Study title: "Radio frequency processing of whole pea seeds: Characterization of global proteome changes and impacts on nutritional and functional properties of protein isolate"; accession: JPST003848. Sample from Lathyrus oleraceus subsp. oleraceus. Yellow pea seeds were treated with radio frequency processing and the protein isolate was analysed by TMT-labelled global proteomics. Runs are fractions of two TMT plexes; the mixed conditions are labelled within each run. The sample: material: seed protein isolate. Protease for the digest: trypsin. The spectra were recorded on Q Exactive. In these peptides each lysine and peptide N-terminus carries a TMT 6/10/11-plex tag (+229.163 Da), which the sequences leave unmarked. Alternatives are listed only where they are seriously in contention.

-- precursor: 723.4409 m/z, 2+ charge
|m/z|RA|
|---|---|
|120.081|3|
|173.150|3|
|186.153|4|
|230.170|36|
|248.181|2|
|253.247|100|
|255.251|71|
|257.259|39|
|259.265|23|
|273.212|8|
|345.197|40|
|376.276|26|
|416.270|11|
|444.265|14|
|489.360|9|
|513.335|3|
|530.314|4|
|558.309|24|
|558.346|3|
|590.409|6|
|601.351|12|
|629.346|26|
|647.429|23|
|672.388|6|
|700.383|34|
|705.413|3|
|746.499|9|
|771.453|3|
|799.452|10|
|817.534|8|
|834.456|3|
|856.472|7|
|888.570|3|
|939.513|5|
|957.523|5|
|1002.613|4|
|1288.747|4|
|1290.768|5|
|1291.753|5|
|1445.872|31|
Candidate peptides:
#1 DVNAAVGTIK 99%
Formula: C58[13C]8H114N14[15N]2O19
Monoisotopic mass: 1444.8655 Da
Share of listed intensity explained: 56%
Bonds covered: 9 of 9
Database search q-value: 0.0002
Observed mass: 1444.867 Da
Interpreted peaks: y1 at 376.276 | y2 at 489.360 | y3 at 590.409 | y4 at 647.429 | y5 at 746.499 | y6 at 817.534 | y7 at 888.570 | y8 at 1002.613 | b1 at 345.197 | b2 at 444.265 | b3 at 558.309 | b4 at 629.346 | b5 at 700.383 | b6 at 799.452 | b7 at 856.472 | b8 at 957.523 | b8-18 at 939.513 | a2 at 416.270 | a3 at 530.314 | a4 at 601.351 | a5 at 672.388 | a6 at 771.453 | parent at 1445.872 | intact tag at 230.170